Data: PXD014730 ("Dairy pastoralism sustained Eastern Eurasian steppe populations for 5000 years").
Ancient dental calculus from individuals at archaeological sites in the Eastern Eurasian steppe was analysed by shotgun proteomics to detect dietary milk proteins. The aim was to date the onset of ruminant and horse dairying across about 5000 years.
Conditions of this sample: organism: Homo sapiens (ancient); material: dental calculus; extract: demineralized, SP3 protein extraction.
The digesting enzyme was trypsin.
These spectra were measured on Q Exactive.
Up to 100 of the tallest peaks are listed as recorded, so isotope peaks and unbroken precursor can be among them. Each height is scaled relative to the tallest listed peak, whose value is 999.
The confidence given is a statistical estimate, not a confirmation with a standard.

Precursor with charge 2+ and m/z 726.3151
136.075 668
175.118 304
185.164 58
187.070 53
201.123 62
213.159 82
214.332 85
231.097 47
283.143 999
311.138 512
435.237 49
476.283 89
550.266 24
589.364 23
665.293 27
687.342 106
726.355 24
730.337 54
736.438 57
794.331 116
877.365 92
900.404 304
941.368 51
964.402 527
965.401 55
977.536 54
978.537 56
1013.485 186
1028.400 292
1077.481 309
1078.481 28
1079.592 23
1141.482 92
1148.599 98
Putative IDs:
- FYLSM(+15.99)EDDLM(+15.99)R: high
Elemental formula: C62H94N14O22S2
Calculated mass: 1450.6109 Da
Error: +3.3 ppm
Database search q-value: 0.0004
Order not shown by the fragments: F1-Y2, L9-M10
Fragment ions: 136.08 = immonium Y | 175.12 = y_1+ | 201.12 = int(LS) | 283.14 = a_2+ | 311.14 = b_2+ | 435.24 = y_3+ | 550.27 = y_4+ | 665.29 = y_5+ | 730.34 = y_6-CH4SO+ | 794.33 = y_6+ | 877.37 = y_7-CH4SO+ | 941.37 = y_7+ | 964.40 = y_8-CH4SO+ | 965.40 = y_8-CH4SO+ isotope | 1028.40 = y_8+ | 1077.48 = y_9-CH4SO+ | 1078.48 = y_9-CH4SO+ isotope | 1141.48 = y_9+